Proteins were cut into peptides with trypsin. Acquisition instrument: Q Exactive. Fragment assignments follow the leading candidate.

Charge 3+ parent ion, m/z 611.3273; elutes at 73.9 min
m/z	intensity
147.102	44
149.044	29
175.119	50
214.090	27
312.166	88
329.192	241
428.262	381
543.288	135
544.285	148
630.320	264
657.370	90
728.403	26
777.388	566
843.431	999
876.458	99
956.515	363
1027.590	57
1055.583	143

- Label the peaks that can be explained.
  y1 175.119
y3-NH3 312.166
y3 329.192
y4 428.262
y5 543.288
b5 544.285
y6 630.320
b6 657.370
b7 728.403
y7 777.388
b8 843.431
y8 876.458
b9 956.515
a10 1027.590
b10 1055.583

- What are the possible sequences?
  - RTNTALADLVFSDVPGR (0.99)